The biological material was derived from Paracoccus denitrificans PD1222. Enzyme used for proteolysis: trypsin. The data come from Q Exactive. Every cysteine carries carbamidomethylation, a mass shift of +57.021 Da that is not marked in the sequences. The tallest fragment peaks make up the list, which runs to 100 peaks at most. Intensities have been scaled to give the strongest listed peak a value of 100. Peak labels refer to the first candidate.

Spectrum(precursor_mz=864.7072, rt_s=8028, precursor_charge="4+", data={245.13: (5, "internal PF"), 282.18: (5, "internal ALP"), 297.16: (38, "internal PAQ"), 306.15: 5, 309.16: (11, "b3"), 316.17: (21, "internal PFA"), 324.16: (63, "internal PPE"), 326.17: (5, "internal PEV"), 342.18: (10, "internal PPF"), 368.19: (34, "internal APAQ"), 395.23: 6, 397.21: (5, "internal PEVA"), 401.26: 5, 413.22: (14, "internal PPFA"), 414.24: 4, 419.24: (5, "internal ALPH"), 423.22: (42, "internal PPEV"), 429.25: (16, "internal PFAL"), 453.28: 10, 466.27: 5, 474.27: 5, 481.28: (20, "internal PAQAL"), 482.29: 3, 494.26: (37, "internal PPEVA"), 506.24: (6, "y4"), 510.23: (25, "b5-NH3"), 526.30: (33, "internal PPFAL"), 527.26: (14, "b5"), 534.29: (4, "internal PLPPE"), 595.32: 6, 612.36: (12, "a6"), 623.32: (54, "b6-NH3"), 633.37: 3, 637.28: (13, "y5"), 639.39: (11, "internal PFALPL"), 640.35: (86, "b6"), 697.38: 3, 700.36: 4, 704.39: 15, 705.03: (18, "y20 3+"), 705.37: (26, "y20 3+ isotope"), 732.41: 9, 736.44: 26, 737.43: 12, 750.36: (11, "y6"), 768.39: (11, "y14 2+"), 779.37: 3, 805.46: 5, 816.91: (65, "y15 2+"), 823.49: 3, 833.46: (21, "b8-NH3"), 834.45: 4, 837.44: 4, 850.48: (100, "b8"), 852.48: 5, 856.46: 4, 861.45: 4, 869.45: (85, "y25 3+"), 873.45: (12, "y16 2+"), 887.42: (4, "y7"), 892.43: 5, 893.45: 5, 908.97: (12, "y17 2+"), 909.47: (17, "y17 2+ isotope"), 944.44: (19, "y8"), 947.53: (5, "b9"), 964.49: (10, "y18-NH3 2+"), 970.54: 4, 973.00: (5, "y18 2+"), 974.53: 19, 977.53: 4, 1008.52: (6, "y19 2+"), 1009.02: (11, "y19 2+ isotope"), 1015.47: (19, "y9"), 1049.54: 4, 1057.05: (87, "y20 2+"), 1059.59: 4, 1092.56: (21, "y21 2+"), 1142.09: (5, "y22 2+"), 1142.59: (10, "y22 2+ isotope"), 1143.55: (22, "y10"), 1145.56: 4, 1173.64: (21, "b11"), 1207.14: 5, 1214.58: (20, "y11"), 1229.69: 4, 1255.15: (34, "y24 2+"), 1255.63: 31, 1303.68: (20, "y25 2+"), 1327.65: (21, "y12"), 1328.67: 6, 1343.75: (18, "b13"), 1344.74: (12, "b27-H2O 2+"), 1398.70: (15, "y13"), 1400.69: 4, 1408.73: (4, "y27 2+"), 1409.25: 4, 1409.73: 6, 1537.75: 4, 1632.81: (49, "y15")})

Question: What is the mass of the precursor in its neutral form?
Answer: 3454.800 Da, from (m/z − 1.00728) × 4.

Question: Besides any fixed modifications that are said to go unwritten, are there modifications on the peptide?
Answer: No, nothing to report.

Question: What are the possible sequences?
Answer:
1) NPPFALPLPPEVAPAQALPHALAQAGHLMAMER [99%]

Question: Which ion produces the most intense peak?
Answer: m/z: 850.48 | Ion: b8 | Description: the first 8 residues (NPPFALPL), charge 1+

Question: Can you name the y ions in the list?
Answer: y4, y5, y6, y7, y8, y9, y10, y11, y12, y13, y14, y15, y16, y17, y18, y19, y20, y21, y22, y24, y25 and y27.

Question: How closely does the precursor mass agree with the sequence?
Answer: The calculated value is m/z 864.7074, and the resulting error is -0.3 ppm.